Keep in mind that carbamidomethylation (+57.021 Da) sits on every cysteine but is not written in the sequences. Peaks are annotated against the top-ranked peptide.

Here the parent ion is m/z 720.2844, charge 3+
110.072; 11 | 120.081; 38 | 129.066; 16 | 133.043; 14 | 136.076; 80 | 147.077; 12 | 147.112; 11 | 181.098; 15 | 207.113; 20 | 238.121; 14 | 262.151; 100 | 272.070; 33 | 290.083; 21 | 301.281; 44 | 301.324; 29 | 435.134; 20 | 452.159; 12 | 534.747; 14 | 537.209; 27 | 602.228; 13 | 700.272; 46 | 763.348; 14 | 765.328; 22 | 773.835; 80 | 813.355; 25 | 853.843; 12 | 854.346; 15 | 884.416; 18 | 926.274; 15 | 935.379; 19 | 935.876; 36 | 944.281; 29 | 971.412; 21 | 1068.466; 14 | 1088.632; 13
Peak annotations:
262.151	y2
537.209	y4
700.272	y5
813.355	y6
971.412	y8
1068.466	y9
534.747	y9²⁺
773.835	y13²⁺
853.843	y14²⁺
935.379	y15²⁺
290.083	b2
944.281	b7
765.328	y13-NH3²⁺
272.070	b2-H2O
435.134	b3-H2O
926.274	b7-H2O
120.081	F immonium
133.043	C(cam) immonium
136.076	Y immonium
854.346	y14²⁺ isotope
935.876	y15²⁺ isotope
Candidates, best first:
  ECYCPPDFPSALYCDSR, carrying a sodium ion in place of a proton (+21.982 Da) at an undetermined site [very likely]
Protein match: Prolargin (PRELP, P51888)
Residues: 76-92
Species: Homo sapiens
Measured neutral mass: 2157.831 Da

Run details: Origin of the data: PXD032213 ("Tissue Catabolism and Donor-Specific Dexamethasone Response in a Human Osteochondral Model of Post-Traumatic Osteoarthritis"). Sampled organism(s): Homo sapiens. Experimental condition: material: articular cartilage; clinical group: normal (Collins grade 0-1); treatment: no treatment; time: 21 days culture; medium: low-glucose phenol red-free DMEM. Proteins were proteolysed with trypsin. How were the spectra acquired? On Q Exactive HF-X, using HCD.